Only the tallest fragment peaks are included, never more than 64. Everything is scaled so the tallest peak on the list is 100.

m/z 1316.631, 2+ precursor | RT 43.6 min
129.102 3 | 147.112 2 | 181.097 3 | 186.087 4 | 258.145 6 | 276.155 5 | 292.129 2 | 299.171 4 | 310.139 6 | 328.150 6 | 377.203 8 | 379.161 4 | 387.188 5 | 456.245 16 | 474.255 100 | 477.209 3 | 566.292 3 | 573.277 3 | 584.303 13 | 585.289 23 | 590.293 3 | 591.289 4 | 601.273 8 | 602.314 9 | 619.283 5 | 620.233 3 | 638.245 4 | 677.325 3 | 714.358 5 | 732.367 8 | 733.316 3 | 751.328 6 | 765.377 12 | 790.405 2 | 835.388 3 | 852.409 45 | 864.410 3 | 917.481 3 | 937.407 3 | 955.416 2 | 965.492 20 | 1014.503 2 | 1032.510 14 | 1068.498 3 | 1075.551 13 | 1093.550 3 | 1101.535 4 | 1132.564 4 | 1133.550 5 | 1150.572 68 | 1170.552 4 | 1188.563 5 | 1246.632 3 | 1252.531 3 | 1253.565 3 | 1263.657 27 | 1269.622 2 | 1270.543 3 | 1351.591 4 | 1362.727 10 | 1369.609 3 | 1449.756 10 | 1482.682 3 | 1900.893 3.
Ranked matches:
- AASGQGFIGKDC[Trioxidation]SVIGQLSYQPTEK 45%
- AASGQGFIGKDC[Trioxidation]SVIGQISYQPTEK 45%
These differ only by I and L, which have the same mass.
Ion assignments for the leading candidate: [(147.112, "y1+"), (276.155, "y2+"), (377.203, "y3+"), (474.255, "y4+"), (602.314, "y5+"), (765.377, "y6+"), (852.409, "y7+"), (965.492, "y8+"), (1093.550, "y9+"), (1150.572, "y10+"), (1263.657, "y11+"), (1362.727, "y12+"), (1449.756, "y13+"), (1900.893, "y17+"), (619.283, "b7+"), (732.367, "b8+"), (917.481, "b10+"), (1032.510, "b11+"), (1270.543, "b13+"), (1369.609, "b14+"), (1482.682, "b15+"), (129.102, "y1-H2O+"), (258.145, "y2-H2O+"), (456.245, "y4-H2O+"), (584.303, "y5-H2O+"), (585.289, "y5-NH3+"), (835.388, "y7-NH3+"), (1132.564, "y10-H2O+"), (1133.550, "y10-NH3+"), (1246.632, "y11-NH3+"), (601.273, "b7-H2O+"), (714.358, "b8-H2O+"), (1014.503, "b11-H2O+"), (1252.531, "b13-H2O+"), (1351.591, "b14-H2O+"), (1170.552, "b23-NH3++"), (591.289, "a7+"), (186.087, "int(GQ)"), (292.129, "int(YQ)"), (299.171, "int(IGQ)"), (310.139, "int(PTE-H2O)"), (328.150, "int(PTE)"), (379.161, "int(SYQ)")]

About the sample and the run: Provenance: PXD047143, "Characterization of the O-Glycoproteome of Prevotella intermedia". Species sampled: Prevotella intermedia ATCC 25611 = DSM 20706. Conditions of this sample: strain: ATCC 25611. The digesting enzyme was trypsin. Instrument: Orbitrap Fusion Lumos.